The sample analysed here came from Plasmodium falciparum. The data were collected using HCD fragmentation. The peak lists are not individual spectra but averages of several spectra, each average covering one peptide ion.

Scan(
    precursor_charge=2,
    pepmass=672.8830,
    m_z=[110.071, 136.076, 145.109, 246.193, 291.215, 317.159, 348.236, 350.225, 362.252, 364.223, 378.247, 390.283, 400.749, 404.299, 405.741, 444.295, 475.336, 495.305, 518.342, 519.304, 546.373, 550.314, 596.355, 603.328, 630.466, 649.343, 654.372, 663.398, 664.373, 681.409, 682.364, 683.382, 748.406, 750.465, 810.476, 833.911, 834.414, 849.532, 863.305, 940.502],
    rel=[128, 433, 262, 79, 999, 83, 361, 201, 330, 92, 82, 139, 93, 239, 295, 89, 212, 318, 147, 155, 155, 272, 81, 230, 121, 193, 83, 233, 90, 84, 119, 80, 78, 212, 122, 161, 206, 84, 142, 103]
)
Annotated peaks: y1 = 291.215; y2 = 390.283; y3 = 550.314; y4 = 663.398; y6 = 940.502; b3 = 519.304; b4 = 682.364; a4 = 654.372; precursor-NH3^2+ = 664.373; immonium Y = 136.076; cleaved tag = 145.109
Match: [iTRAQ4plex]-FLNYLC[Carbamidomethyl]VK[iTRAQ4plex]
Est. probability: 0.99
Close rivals: -
Calculated monoisotopic mass: 1343.7515 Da; Residues the ladder does not order: F1-L2